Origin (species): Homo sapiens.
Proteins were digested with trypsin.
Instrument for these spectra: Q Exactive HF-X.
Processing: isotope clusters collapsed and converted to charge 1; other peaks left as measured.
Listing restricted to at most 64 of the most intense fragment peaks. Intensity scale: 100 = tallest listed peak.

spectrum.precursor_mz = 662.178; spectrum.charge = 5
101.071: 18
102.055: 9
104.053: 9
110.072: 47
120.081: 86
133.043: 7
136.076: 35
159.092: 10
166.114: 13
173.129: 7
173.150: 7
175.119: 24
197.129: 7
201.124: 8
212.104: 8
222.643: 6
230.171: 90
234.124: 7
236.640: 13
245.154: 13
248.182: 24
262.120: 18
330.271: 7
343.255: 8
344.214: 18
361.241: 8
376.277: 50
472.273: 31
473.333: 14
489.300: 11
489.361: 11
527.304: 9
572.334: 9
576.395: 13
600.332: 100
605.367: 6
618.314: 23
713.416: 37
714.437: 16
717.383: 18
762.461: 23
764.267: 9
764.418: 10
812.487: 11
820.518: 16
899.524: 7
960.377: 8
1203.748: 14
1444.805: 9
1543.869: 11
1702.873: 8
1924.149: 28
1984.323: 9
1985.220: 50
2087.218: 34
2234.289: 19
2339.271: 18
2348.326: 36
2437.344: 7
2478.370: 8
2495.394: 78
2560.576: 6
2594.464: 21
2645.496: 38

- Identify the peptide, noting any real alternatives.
  * (+229.16)-GGQQLVFNFYSFK(+229.16)ENRLPFSIK(+229.16) (99%)

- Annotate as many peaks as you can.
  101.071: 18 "imm Q"
102.055: 9 "imm E"
104.053: 9 "unknown"
110.072: 47 "unknown"
120.081: 86 "imm F"
133.043: 7 "unknown"
136.076: 35 "imm Y"
159.092: 10 "unknown"
166.114: 13 "unknown"
173.129: 7 "int(SI-28)"
173.150: 7 "unknown"
175.119: 24 "unknown"
197.129: 7 "unknown"
201.124: 8 "int(SI)"
212.104: 8 "unknown"
222.643: 6 "unknown"
230.171: 90 "whole tag"
234.124: 7 "int(FN-28)"
236.640: 13 "unknown"
245.154: 13 "unknown"
248.182: 24 "unknown"
262.120: 18 "int(FN)"
330.271: 7 "unknown"
343.255: 8 "unknown"
344.214: 18 "b2"
361.241: 8 "unknown"
376.277: 50 "y1"
472.273: 31 "b3"
473.333: 14 "unknown"
489.300: 11 "unknown"
489.361: 11 "y2"
527.304: 9 "unknown"
572.334: 9 "a4"
576.395: 13 "y3"
600.332: 100 "b4"
605.367: 6 "unknown"
618.314: 23 "unknown"
713.416: 37 "b5"
714.437: 16 "unknown"
717.383: 18 "unknown"
762.461: 23 "unknown"
764.267: 9 "unknown"
764.418: 10 "unknown"
812.487: 11 "b6"
820.518: 16 "y5"
899.524: 7 "unknown"
960.377: 8 "unknown"
1203.748: 14 "y8"
1444.805: 9 "unknown"
1543.869: 11 "unknown"
1702.873: 8 "unknown"
1924.149: 28 "y12"
1984.323: 9 "unknown"
1985.220: 50 "unknown"
2087.218: 34 "y13"
2234.289: 19 "y14"
2339.271: 18 "unknown"
2348.326: 36 "y15"
2437.344: 7 "unknown"
2478.370: 8 "y16-17"
2495.394: 78 "y16"
2560.576: 6 "unknown"
2594.464: 21 "y17"
2645.496: 38 "unknown"

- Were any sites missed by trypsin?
  It contains 2, located after K13 and R16.